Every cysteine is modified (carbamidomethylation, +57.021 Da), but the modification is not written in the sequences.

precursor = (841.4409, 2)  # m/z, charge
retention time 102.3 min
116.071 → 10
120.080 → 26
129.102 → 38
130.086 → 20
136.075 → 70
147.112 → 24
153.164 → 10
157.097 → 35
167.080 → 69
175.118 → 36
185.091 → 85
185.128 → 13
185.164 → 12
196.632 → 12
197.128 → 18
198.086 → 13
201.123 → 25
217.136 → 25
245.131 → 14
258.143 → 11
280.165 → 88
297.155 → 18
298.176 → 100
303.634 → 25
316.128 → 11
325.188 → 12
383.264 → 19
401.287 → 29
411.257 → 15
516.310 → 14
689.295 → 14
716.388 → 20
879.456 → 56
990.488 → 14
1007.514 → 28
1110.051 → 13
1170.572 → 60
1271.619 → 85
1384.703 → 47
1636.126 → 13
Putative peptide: PSILTYQYAEDLIR (0.99)
Mods: none | Calculated mass: 1680.8723 Da | Cleavages seen: 10 of 13 | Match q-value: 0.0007 | Protein: Haloacid dehalogenase-like hydrolase domain-containing 5 (HDHD5, Q9BXW7) | Location: 280-293 | Protein's organism: Homo sapiens | Precursor neutral mass: 1680.867 Da | Order taken from the database: P1-S2, A9-E10
Interpreted peaks:
* 175.118 = y1
* 401.287 = y3
* 516.310 = y4
* 716.388 = y6
* 879.456 = y7
* 1007.514 = y8
* 1170.572 = y9
* 1271.619 = y10
* 1384.703 = y11
* 185.091 = b2
* 298.176 = b3
* 411.257 = b4
* 990.488 = y8-NH3
* 167.080 = b2-H2O
* 280.165 = b3-H2O
* 157.097 = a2
* 383.264 = a4
* 201.123 = SI internal
* 136.075 = immonium Y

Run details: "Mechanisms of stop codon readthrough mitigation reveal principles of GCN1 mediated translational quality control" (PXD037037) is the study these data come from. Species listed for the study: Caenorhabditis elegans and Homo sapiens. Digestion enzyme: trypsin. Acquisition: HCD on Q Exactive HF.